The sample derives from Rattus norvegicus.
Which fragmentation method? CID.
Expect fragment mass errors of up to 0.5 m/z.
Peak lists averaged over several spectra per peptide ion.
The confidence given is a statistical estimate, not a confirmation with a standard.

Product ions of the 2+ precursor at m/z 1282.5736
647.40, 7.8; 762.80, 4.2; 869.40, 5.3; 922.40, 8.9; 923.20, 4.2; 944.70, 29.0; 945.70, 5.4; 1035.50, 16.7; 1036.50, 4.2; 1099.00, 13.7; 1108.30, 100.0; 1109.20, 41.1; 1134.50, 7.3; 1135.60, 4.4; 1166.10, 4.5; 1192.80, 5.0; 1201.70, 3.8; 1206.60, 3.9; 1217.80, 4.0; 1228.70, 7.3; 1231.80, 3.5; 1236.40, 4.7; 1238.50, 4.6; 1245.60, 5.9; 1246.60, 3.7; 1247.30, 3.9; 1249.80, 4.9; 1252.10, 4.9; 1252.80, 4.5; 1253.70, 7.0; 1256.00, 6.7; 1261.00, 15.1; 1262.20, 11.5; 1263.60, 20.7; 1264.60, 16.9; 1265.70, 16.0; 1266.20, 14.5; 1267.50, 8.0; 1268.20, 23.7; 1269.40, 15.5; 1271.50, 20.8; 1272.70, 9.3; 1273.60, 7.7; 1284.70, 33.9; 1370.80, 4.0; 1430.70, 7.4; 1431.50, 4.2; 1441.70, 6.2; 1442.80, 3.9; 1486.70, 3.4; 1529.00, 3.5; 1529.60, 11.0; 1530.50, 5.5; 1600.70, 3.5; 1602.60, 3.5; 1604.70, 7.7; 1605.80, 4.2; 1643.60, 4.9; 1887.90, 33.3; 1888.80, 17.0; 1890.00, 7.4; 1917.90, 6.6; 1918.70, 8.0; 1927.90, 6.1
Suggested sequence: YWPTEPGEYAVHVIC[Carbamidomethyl]DDEDIR - very strong
PTMs: carbamidomethylation on C15 | Matched intensity: 49% | Backbone bonds with an ion: 10 of 20 | From protein: Filamin-C (Flnc, D3ZHA0) | Position in protein: 631-651 | Organism: Rattus norvegicus
Assigned peaks:
- y5, 647.40
- y7 +C[Carbamidomethyl]D, 922.40
- y8 +I, 1035.50
- y9 +V, 1134.50
- y10 +H, 1271.50
- y11 +V, 1370.80
- y12 +A, 1441.70
- y13 +Y, 1604.70
- y16 +PGE, 1887.90
- y16 2+, 944.70
- y19 2+ +PTE, 1108.30
- b12, 1430.70
- b13 +V, 1529.60
- b16 +IC[Carbamidomethyl]D, 1917.90
- y10-H2O, 1253.70
- y19-H2O 2+, 1099.00
- y8 M+1, 1036.50
- y9 M+1, 1135.60
- y10 M+1, 1272.70
- b12 M+1, 1431.50
- y12 M+1, 1442.80
- b13 M+1, 1530.50
- y13 M+1, 1605.80
- y16 M+1, 1888.80